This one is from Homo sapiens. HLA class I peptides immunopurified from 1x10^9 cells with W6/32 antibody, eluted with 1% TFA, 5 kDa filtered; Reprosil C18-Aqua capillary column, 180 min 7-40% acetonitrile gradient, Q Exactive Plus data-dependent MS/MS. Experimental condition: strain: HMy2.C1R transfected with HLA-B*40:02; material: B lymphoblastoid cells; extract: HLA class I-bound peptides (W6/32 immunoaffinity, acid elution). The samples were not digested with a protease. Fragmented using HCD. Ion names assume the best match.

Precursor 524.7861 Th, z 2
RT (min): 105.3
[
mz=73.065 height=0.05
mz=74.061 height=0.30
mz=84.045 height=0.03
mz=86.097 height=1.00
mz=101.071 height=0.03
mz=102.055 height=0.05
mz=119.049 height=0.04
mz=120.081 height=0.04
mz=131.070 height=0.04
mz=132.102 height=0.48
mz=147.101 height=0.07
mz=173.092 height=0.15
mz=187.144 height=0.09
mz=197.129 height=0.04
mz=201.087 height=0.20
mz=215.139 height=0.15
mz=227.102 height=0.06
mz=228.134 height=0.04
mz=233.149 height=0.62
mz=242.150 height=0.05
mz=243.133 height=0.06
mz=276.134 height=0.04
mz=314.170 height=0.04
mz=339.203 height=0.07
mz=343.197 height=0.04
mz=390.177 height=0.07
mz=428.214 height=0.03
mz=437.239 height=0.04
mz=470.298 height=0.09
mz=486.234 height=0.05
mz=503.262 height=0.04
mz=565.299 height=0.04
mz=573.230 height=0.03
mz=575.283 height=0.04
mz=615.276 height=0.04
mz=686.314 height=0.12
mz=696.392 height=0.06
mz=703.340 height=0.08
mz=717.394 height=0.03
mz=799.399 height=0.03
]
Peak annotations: 132.102 = y_1 | 233.149 = y_2 | 201.087 = b_2 | 314.170 = b_3 | 428.214 = b_4 | 575.283 = b_5 | 703.340 = b_7 | 215.139 = y_2-H2O | 717.394 = y_7-H2O | 615.276 = b_6-NH3 | 686.314 = b_7-NH3 | 799.399 = b_8-NH3 | 173.092 = a_2 | 228.134 = LN internal | 242.150 = GAI internal | 243.133 = EL internal | 276.134 = FGA internal | 343.197 = GAIT internal | 390.177 = NFGA internal | 74.061 = immonium T | 84.045 = immonium E-H2O | 86.097 = immonium L/I | 102.055 = immonium E | 120.081 = immonium F
Possible peptides:
* AELNFGAITL | 99%
PTMs: none
Molecular formula: C48H77N11O15
Theoretical neutral mass: 1047.5601 Da
Precursor error: -2.3 ppm
Intensity explained: 82%
Bond coverage: 7 of 9
Source protein: Argininosuccinate lyase (ASL, P04424)
Location: 218-227